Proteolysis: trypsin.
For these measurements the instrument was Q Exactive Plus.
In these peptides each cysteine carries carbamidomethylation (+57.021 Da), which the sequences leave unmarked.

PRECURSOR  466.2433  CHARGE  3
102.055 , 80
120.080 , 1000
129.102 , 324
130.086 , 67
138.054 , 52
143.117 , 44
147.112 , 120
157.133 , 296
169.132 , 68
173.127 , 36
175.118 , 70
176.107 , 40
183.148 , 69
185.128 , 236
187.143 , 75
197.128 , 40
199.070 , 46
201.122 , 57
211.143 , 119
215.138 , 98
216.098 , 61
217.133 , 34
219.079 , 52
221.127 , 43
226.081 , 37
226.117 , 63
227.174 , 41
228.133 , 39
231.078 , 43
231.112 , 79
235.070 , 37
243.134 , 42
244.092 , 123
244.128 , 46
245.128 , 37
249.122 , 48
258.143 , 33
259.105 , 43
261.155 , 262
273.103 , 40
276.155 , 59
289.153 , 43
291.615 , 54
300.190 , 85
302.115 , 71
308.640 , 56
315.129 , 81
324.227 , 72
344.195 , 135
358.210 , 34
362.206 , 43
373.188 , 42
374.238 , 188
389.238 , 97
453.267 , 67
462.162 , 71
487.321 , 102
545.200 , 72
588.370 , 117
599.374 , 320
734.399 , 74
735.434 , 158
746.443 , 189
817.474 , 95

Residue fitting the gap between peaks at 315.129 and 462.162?
The gap amounts to 147.033; the matching residue is methionine (M) with oxidation at residue mass 147.035.

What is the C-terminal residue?
Lysine (K)

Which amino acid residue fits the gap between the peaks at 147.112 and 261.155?
Gap 114.043: asparagine (N), residue mass 114.043.

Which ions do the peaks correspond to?
ion	m/z
y1+	147.112
y2+	261.155
y3+	374.238
y4+	487.321
y5+	588.370
y6+	735.434
b2+	244.092
b3+	315.129
b4+	462.162
y1-H2O+	129.102
y1-NH3+	130.086
y2-NH3+	244.128
y7-NH3+	817.474
b2-H2O+	226.081
b5-H2O+	545.200
a2+	216.098
internal TV-CO	173.127
internal TL-CO	187.143
internal TL-H2O	197.128
internal TV	201.122
internal TL	215.138
internal AM(+15.99)	219.079
internal FT-CO	221.127
internal LL	227.174
internal LN	228.133
internal FT-H2O	231.112
internal FT	249.122
internal FTL-H2O	344.195
internal FTL	362.206
immonium E	102.055
immonium F	120.080

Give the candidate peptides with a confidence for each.
NEAM(+15.99)TVFTLLNK (confident)

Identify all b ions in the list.
b2, b3 and b4.